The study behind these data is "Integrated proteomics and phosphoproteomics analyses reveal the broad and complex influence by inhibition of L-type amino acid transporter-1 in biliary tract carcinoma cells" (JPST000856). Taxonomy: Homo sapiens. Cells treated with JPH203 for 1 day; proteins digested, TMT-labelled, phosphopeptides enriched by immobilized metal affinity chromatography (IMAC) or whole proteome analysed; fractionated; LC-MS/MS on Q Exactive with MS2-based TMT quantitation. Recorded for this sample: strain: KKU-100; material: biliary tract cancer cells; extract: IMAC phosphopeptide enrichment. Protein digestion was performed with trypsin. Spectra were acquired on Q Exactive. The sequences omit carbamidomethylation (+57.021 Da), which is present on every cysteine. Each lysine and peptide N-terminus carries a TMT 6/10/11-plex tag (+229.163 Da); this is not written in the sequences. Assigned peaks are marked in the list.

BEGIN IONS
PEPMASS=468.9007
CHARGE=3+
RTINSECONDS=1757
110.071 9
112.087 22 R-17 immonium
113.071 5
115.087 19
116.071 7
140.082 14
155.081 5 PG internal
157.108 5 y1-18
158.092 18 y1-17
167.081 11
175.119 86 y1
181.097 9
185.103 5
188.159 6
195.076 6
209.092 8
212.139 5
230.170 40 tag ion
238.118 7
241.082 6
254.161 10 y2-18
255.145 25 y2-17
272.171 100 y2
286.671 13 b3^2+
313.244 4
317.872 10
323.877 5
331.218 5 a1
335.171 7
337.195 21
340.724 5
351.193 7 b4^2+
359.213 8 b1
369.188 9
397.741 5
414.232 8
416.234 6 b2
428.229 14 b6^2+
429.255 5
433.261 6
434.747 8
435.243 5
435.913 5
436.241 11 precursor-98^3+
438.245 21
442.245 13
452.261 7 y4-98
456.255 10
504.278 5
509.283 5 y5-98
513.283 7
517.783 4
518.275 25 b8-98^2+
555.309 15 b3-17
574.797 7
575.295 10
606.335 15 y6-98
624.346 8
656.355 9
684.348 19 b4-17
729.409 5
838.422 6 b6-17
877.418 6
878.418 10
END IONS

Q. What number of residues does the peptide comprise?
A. 10 residues.

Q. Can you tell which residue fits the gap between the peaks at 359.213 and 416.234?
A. The spacing of 57.021 matches glycine (G), whose residue mass is 57.021.

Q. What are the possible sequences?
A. EGREPGPT[Phospho]PR (prob. 99%)

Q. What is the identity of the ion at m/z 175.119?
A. The peak at m/z 175.119 belongs to y1, i.e. the last residue (R), charge 1+.

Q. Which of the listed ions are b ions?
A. b1, b2, b3, b4 and b6.

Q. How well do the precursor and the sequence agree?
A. The expected m/z is 468.8993, making the error +2.9 ppm.